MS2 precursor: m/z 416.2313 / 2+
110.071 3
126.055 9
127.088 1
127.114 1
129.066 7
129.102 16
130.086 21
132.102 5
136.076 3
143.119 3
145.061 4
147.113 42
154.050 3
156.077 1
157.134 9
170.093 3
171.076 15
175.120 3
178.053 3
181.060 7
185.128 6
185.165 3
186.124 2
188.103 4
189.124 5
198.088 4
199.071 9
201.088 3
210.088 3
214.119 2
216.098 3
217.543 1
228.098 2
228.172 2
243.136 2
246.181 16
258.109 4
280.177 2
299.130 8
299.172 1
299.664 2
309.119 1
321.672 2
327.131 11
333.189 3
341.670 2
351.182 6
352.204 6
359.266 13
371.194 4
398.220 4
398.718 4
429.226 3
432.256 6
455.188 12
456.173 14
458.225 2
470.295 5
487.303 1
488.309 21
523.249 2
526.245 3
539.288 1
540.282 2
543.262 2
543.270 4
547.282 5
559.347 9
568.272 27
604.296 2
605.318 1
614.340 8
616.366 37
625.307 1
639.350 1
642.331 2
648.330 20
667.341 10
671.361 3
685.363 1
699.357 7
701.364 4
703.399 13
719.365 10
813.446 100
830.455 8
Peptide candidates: {"QSGAELVK": "very high"}
Mods: none
Chemical formula: C35H62N10O13
Mass error: -2.1 ppm
Intensity explained: 50%
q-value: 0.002
Precursor neutral mass: 830.448 Da
Termini: one end was not made by the enzyme
Fragment annotation: [(129.066, "int. GA"), (129.102, "y1-18"), (130.086, "y1-17"), (145.061, "int. SG"), (147.113, "y1"), (188.103, "a2"), (198.088, "b2-18"), (199.071, "b2-17"), (201.088, "int. AE"), (216.098, "b2"), (228.172, "y2-18"), (243.136, "int. EL"), (246.181, "y2"), (258.109, "int. GAE"), (280.177, "y5^2"), (327.131, "b4-17"), (352.204, "y7^2"), (359.266, "y3"), (371.194, "int. GAEL"), (455.188, "b5-18"), (456.173, "b5-17"), (470.295, "y4-18"), (488.309, "y4"), (559.347, "y5"), (568.272, "b6-18"), (616.366, "y6"), (667.341, "b7-18"), (703.399, "y7")]

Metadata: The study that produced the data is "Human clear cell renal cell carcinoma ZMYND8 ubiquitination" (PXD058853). This sample is of Homo sapiens origin. The sample: strain: HEK293T; material: cell lysate immunoprecipitate; genotype: overexpression of tagged ZMYND8, ubiquitin and SPOP. The digest was prepared with trypsin. Instrument = LTQ Orbitrap Elite. Fragment m/z values are singly charged equivalents where a charge could be assigned, and as recorded otherwise.